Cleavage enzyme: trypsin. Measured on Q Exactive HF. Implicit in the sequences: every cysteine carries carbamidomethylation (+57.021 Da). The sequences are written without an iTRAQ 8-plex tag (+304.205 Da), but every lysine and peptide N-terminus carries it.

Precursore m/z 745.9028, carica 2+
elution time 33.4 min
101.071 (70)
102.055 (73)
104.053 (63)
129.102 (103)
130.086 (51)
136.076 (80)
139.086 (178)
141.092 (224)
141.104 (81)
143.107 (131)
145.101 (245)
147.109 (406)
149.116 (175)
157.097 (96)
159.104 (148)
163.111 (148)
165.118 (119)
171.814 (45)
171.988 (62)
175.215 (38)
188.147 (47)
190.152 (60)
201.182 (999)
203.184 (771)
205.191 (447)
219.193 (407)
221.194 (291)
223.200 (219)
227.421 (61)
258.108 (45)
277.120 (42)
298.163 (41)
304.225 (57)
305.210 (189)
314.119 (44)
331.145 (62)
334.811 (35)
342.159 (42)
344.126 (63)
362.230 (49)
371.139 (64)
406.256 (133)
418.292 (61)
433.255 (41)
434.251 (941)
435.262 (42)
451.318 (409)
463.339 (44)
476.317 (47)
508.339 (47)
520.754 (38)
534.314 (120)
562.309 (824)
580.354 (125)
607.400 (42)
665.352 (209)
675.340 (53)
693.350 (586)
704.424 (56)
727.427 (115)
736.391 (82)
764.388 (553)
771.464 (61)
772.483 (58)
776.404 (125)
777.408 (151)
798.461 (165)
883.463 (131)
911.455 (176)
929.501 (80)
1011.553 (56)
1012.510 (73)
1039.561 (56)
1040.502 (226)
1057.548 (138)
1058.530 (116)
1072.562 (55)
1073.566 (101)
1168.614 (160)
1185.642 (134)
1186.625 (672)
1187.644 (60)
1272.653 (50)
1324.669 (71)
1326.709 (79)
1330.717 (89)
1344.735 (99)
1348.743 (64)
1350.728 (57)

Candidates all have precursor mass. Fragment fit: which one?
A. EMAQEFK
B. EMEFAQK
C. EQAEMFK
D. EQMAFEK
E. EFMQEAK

Option D: EQMAFEK. Matched ions (b and y): 6 for A, 4 for B, 6 for C, 12 for D and 4 for E.

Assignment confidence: 0.99
Fragment matches:
y1	451.318
y2	580.354
y3	727.427
y4	798.461
y5	929.501
y6	1057.548
b1	434.251
b2	562.309
b3	693.350
b4	764.388
b5	911.455
b6	1040.502
y6-H2O	1039.561
b3-H2O	675.340
a1	406.256
a2	534.314
a3	665.352
a4	736.391
a5	883.463
Imm-Q	101.071
Imm-E	102.055
Imm-M	104.053
tag ion	305.210